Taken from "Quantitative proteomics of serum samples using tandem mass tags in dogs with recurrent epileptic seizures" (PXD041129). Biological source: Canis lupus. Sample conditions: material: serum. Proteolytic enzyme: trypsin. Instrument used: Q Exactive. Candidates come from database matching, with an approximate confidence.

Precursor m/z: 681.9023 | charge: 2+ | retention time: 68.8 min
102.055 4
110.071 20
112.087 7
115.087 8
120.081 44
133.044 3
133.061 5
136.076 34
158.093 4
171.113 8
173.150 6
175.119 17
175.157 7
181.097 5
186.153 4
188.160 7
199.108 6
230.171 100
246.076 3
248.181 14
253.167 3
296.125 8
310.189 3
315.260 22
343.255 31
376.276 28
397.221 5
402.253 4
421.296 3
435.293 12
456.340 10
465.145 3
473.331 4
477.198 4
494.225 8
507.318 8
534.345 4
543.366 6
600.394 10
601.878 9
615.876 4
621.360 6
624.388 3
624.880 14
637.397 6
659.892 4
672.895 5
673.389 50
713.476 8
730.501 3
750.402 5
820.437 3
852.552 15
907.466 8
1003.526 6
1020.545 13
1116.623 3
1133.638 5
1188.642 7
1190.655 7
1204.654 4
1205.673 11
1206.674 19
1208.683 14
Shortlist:
- (+229.16)-IISGLRPTYN | 0.99
Monoisotopic mass: 1361.7870 Da
Precursor error: +2.2 ppm
Intensity explained: 52%
Precursor neutral mass: 1361.790 Da
Termini: one end was not made by the enzyme
Identified fragments: 112.087: immonium R-NH3, 133.061: y1, 136.076: immonium Y, 230.171: intact tag, 296.125: y2, 315.260: a1, 343.255: b1, 435.293: b6++, 456.340: b2, 477.198: y4-NH3, 494.225: y4, 534.345: b8++, 600.394: b4, 615.876: b9++, 672.895: precursor-H2O++, 673.389: precursor-NH3++, 713.476: b5, 820.437: y7, 852.552: b6-NH3, 907.466: y8, 1003.526: y9-NH3, 1020.545: y9